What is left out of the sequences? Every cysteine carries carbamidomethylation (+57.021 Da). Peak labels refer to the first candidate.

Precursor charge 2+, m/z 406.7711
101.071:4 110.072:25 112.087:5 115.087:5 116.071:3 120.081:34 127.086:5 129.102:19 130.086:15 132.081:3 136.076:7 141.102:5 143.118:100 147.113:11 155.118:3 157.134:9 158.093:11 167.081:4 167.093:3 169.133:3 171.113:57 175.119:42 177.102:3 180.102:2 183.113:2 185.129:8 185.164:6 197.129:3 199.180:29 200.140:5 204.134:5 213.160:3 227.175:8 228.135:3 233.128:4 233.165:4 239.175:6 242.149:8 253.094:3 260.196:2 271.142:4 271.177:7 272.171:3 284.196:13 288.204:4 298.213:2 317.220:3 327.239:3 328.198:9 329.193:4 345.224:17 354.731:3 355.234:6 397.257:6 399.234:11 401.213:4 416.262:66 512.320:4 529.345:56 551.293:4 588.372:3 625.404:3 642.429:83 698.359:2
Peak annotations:
* 175.119 = y1 +R
* 288.204 = y2 +I
* 345.224 = y3 +G
* 416.262 = y4 +A
* 529.345 = y5 +L
* 642.429 = y6 +L
* 171.113 = b2 +AV
* 284.196 = b3 +L
* 158.093 = y1-NH3
* 271.177 = y2-NH3
* 328.198 = y3-NH3
* 399.234 = y4-NH3
* 512.320 = y5-NH3
* 625.404 = y6-NH3
* 143.118 = a2
* 157.134 = internal LA-CO
* 185.129 = internal LA
* 185.164 = internal VL-CO
* 199.180 = internal LL-CO
* 213.160 = internal VL
* 227.175 = internal LL
* 242.149 = internal LAG
* 298.213 = internal LLA
* 355.234 = internal LLAG
* 112.087 = immonium R-NH3
Best match: AVLLAGIR (very strong, 99%)
Modifications: none | Theoretical neutral mass: 811.5280 Da | Matched intensity: 71% | Cleavages seen: 6 of 7 | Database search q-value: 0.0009 | Source protein: High frequency lysogenization protein HflD homolog (hflD, A0A177MZZ4) | Residues: 167-174 | Order taken from the database: A1-V2

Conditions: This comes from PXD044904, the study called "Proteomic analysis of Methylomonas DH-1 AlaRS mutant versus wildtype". The specimen is from Methylomonas sp. Enzyme: trypsin. Fragment spectra were generated by HCD and measured on Q Exactive Plus.